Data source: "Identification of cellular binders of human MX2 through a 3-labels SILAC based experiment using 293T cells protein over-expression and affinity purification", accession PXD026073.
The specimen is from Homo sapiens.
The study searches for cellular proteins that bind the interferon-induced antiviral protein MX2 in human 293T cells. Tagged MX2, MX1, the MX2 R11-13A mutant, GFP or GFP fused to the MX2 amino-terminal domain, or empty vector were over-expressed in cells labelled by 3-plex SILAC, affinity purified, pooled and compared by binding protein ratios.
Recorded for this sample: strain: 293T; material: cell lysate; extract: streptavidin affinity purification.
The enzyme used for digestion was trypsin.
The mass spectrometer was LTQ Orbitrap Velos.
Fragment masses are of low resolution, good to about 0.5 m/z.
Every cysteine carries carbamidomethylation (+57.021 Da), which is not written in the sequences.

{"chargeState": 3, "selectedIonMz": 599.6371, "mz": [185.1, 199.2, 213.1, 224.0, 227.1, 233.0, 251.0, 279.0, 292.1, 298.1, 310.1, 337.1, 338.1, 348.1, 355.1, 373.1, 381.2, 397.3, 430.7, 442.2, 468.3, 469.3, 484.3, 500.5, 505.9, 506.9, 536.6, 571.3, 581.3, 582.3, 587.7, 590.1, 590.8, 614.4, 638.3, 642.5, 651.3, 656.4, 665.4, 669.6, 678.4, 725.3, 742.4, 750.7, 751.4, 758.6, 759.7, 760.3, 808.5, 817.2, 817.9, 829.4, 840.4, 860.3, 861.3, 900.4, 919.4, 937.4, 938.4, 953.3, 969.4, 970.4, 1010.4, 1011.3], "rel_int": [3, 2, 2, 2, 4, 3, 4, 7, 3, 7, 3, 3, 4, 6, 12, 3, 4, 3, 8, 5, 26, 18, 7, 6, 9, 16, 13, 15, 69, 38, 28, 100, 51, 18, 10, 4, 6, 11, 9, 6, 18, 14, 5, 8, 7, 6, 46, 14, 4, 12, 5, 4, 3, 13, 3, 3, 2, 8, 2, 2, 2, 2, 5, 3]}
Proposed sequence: YDYQR(+6)QPDSGISSIR(+6) - very strong, 99%
Mods: a heavy SILAC label on R5 and a heavy SILAC label on R15
Theoretical neutral mass: 1795.8892 Da
Precursor mass error: +0.2 ppm
Intensity explained: 45%
Cleavages seen: 11 of 14
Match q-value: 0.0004
Protein match: Dolichyl-diphosphooligosaccharide--protein glycosyltransferase subunit 1 (RPN1, P04843)
Organism: Homo sapiens
Residues whose order the peaks leave open: R5-Q6, S13-R15
Annotated peaks:
251.0 a2
279.0 b2
381.2 y3
430.7 b6++
442.2 b3
468.3 y4
506.9 y13+++
536.6 b8++
571.3 b9-H2O++
581.3 y5
614.4 y11++
638.3 y6
656.4 b11-H2O++
665.4 b11++
678.4 y12++
725.3 y7
759.7 y13++
817.2 y14++
840.4 y8
860.3 b6
861.3 b6 M+1
919.4 y9-H2O
937.4 y9
938.4 y9 M+1